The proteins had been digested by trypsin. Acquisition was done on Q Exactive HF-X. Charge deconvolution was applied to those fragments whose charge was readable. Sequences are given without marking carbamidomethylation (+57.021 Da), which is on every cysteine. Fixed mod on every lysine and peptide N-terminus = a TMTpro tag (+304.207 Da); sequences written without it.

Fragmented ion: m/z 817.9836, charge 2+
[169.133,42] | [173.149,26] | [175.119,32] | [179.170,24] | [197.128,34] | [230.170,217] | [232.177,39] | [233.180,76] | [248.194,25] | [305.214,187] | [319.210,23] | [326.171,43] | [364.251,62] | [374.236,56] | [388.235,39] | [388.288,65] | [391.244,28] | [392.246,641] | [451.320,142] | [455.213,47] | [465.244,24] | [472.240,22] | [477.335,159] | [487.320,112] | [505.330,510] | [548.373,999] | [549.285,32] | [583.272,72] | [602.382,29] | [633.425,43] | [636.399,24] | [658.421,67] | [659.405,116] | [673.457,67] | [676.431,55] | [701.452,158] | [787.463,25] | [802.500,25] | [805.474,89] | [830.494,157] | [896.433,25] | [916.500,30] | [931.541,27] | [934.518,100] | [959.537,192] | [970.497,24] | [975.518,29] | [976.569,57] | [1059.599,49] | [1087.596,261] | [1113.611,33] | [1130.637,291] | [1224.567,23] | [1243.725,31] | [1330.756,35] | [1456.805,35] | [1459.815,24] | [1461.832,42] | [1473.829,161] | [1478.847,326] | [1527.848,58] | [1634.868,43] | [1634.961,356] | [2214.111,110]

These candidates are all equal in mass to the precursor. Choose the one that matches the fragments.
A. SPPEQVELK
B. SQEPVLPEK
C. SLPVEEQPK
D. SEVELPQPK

Option C. In terms of matched b and y ions, the counts are 3 for A, 3 for B, 14 for C and 7 for D.

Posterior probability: 99%
Marked peaks: {"169.133": "internal PV-CO", "197.128": "internal PV", "305.214": "intact tag", "326.171": "internal PVE", "364.251": "a(1)+", "392.246": "b(1)+", "451.320": "y(1)+", "455.213": "internal PVEE", "477.335": "a(2)+", "487.320": "b(2)-H2O+", "505.330": "b(2)+", "548.373": "y(2)+", "583.272": "internal PVEEQ", "602.382": "b(3)+", "658.421": "y(3)-H2O+", "659.405": "y(3)-NH3+", "673.457": "a(4)+", "676.431": "y(3)+", "701.452": "b(4)+", "787.463": "y(4)-H2O+", "802.500": "a(5)+", "805.474": "y(4)+", "830.494": "b(5)+", "916.500": "y(5)-H2O+", "931.541": "a(6)+", "934.518": "y(5)+", "959.537": "b(6)+", "1059.599": "a(7)+", "1087.596": "b(7)+", "1113.611": "y(7)-NH3+", "1130.637": "y(7)+", "1243.725": "y(8)+", "1634.961": "prec+"}